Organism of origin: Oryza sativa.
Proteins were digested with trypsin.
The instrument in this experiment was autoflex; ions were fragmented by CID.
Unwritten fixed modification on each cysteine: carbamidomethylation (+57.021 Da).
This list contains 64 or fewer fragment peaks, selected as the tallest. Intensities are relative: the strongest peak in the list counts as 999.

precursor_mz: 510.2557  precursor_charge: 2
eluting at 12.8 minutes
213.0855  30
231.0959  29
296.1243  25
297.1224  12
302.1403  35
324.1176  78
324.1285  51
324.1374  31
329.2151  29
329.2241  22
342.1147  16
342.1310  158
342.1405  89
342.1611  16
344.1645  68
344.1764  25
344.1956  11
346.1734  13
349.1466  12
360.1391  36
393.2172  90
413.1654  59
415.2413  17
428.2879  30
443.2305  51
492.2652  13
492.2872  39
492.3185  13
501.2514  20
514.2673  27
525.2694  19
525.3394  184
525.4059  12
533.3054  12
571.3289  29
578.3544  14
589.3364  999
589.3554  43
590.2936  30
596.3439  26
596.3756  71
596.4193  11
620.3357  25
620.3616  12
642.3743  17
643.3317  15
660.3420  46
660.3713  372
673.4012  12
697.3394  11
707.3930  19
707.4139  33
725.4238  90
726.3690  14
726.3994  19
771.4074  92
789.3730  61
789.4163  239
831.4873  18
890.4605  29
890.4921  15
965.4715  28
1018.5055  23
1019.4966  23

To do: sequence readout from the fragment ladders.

The precursor ion at m/z 510.2557 carries charge 2+, so its neutral mass is 1018.497 Da.

The y series goes from the C-terminus, and its starting value is water plus a proton (19.018):
y ion 393.2172: +374.1994 = unidentified residues
y ion 492.2872: +99.0700 = V
y ion 589.3364: +97.0492 = P
y ion 660.3713: +71.0349 = A
y ion 789.4163: +129.0450 = E
y ion 890.4605: +101.0442 = T
Difference between MH+ and the last y ion: 129.04 = E

Take a proton (1.007) as the start and read the b series from the N-terminus:
b2 231.0959: +230.0886 = a gap (could be E + T, in either order)
b3 360.1391: +129.0432 = E

From these steps alone: ETEAPV[gap 374.1994].

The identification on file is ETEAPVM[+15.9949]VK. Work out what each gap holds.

M[+15.9949]VK accounts for the 374.1994 gap (calc. 374.199).
Total: 1018.500 Da calculated, 1018.497 Da from the precursor.

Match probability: 0.99
Ions assigned: 213.09 [b2-H2O], 231.10 [b2], 329.22 [y3-CH4SO], 342.13 [b3-H2O], 344.16 [int PVM[+15.9949]], 360.14 [b3], 393.22 [y3], 413.17 [b4-H2O], 428.29 [y4-CH4SO], 443.23 [int PVM[+15.9949]V], 492.29 [y4], 501.25 [p-H2O 2+], 525.34 [y5-CH4SO], 589.34 [y5], 596.38 [y6-CH4SO], 660.37 [y6], 771.41 [y7-H2O], 789.42 [y7], 890.46 [y8]